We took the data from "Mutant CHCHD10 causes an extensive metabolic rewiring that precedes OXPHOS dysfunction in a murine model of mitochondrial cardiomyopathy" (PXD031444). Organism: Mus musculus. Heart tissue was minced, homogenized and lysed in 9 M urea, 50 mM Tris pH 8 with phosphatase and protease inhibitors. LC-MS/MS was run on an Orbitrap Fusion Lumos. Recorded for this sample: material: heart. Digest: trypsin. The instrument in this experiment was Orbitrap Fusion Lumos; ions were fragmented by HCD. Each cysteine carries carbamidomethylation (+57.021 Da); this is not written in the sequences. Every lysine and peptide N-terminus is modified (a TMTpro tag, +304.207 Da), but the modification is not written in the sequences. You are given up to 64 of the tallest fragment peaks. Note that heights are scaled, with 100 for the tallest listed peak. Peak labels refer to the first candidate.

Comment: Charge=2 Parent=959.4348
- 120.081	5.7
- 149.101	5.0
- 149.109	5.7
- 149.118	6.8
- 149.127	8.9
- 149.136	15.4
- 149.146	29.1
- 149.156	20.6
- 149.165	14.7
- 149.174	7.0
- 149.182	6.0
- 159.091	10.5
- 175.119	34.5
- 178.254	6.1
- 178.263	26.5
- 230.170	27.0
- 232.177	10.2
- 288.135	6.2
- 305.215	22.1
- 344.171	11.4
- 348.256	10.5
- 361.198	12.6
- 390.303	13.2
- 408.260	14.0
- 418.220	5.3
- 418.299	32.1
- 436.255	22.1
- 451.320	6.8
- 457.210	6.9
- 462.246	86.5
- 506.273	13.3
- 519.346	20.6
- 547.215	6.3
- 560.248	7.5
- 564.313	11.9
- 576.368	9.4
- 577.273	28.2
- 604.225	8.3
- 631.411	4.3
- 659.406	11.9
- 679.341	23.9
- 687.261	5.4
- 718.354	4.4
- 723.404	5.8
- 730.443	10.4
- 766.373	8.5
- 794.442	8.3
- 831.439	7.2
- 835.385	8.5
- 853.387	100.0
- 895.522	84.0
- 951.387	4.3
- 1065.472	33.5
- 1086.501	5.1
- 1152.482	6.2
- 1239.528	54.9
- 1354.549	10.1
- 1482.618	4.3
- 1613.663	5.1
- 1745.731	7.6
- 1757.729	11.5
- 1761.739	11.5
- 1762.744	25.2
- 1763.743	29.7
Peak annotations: y1 at 175.119, y2 at 361.198, y3 at 462.246, y4 at 577.273, y6 at 853.387, y10 at 1239.528, y11 at 1354.549, y12 at 1482.618, b1 at 436.255, b2 at 564.313, b3 at 679.341, b4 at 766.373, y2-NH3 at 344.171, y4-NH3 at 560.248, y7-NH3 at 951.387, a1 at 408.260, int(TW) at 288.135, int(PDFED) at 604.225, imm. F at 120.081, imm. W at 159.091, intact tag at 305.215
Ranked matches:
1. MQDSSPDFEDTWR: 99%
Calculated mass: 1916.8535 Da | Bonds covered: 9 of 12 | From protein: Ubiquinone biosynthesis protein COQ9, mitochondrial (Coq9, Q8K1Z0) | Observed mass: 1916.855 Da | Specificity: one end was not made by the enzyme | Residues whose order the peaks leave open: S5-D7, F8-E9